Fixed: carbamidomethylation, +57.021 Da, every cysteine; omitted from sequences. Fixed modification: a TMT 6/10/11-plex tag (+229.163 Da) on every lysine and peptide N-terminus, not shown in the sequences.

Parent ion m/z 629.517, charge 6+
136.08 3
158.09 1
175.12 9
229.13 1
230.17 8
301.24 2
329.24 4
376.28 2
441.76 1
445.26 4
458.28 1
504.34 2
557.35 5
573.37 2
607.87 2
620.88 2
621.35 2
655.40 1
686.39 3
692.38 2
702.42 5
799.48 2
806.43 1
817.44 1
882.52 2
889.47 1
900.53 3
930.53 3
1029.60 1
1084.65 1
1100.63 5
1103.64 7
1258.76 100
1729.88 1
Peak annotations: 376.28 (y1 +K); 504.34 (y2 +Q); 445.26 (b2 +SQ); 655.40 (b4 +PL); 136.08 (imm(Y)); 230.17 (intact tag)
Sequences that fit:
* SQPLQNVSTVLQKPNPLYNQNTDMVQK: toss-up

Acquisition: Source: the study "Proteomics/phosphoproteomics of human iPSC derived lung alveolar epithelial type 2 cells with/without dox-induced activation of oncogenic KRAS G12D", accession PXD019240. organism=Homo sapiens. The proteins had been digested by trypsin. Tandem mass spectra were obtained on Q Exactive HF-X. The peak lists were processed by MaxQuant, which moves fragments of known charge to their 1+ m/z.